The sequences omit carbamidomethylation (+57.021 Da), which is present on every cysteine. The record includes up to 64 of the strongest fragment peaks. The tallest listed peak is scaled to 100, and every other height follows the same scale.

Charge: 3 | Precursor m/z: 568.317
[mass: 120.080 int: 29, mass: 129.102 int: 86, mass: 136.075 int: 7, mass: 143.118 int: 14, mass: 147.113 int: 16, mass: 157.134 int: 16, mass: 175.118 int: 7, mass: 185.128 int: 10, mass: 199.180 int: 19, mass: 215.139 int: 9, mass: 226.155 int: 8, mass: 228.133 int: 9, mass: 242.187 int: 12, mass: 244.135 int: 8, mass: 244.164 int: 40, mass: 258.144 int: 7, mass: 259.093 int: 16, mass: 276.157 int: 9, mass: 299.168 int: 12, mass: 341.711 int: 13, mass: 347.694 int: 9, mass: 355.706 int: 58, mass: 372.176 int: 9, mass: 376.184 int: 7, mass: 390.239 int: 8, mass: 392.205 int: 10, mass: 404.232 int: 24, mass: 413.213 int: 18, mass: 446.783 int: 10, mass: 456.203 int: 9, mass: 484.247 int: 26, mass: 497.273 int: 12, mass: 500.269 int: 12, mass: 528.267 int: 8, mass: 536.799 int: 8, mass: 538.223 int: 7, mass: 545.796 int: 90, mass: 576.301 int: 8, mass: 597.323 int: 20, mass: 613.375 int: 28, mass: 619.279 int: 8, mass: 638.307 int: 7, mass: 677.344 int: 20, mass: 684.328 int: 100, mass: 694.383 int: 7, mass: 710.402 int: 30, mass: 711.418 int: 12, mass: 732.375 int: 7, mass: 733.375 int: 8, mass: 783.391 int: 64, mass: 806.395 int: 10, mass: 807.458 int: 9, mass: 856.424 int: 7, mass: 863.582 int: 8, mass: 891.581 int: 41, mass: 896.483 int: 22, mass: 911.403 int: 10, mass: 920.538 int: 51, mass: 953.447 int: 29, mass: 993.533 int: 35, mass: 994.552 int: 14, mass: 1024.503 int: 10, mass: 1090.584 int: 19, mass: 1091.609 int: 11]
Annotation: 129.102 [y1-H2O]; 147.113 [y1]; 242.187 [b2]; 258.144 [y2-H2O]; 259.093 [internal EE]; 276.157 [y2]; 355.706 [b6²⁺]; 372.176 [internal EEI]; 392.205 [y7²⁺]; 404.232 [b7²⁺]; 413.213 [y3]; 484.247 [y4]; 497.273 [y9²⁺]; 500.269 [b4]; 536.799 [y10-H2O²⁺]; 545.796 [y10²⁺]; 684.328 [y6]; 710.402 [b6]; 783.391 [y7]; 807.458 [b7]; 896.483 [y8]; 920.538 [b8]; 993.533 [y9]; 1090.584 [y10]
Top candidate: LKEEIPPLVAEAHEK (very strong)
Mods: none
Calculated monoisotopic mass: 1701.9301 Da
Explained intensity: 59%
Backbone bonds with an ion: 11 of 14
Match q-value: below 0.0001
From protein: SWI/SNF complex subunit SMARCC2 (swsn-1, H8ESF3)
Taxon: Caenorhabditis elegans
Neutral mass: 1701.929 Da

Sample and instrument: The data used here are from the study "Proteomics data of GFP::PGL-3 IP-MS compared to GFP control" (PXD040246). Taxonomy: Caenorhabditis elegans. Sample conditions: material: embryos; treatment: heat stress (26 °C); extract: GFP-Trap immunoprecipitation. Proteins were subjected to digestion with trypsin. Instrument = Orbitrap Exploris 480; fragmentation = HCD.